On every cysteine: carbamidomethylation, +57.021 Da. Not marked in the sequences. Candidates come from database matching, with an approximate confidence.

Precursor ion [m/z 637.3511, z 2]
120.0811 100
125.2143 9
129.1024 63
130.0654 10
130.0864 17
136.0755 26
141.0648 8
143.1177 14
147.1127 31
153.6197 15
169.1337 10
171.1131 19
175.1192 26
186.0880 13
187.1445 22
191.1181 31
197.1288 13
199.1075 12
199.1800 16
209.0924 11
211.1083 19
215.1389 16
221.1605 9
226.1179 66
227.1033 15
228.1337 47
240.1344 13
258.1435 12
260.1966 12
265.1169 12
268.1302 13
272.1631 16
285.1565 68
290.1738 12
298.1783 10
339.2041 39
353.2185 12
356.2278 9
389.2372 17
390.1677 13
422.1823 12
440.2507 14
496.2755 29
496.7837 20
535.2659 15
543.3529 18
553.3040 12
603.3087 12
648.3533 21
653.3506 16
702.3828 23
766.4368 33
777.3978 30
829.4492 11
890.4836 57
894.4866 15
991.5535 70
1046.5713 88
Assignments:
- 175.1192: y1
- 422.1823: y3
- 535.2659: y4
- 648.3533: y5
- 777.3978: y6
- 890.4836: y7
- 1046.5713: y9
- 228.1337: b2
- 285.1565: b3
- 211.1083: b2-NH3
- 268.1302: b3-NH3
Best hit: VQGVLELICSR
Confidence: confident
Elemental formula: C54H96N16O17S
Theoretical neutral mass: 1272.6860 Da
Error: +1.3 ppm
Cleavages seen: 8 of 10
Observed mass: 1272.688 Da
Stretches of unproven order: V1-Q2, C9-S10

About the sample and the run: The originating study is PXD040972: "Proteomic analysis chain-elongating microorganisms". Sample details: organism: Clostridium kluyveri-dominated enrichment culture; material: cell pellet; medium: mineral medium. Protease for the digest: trypsin. Acquired on Q Exactive with HCD.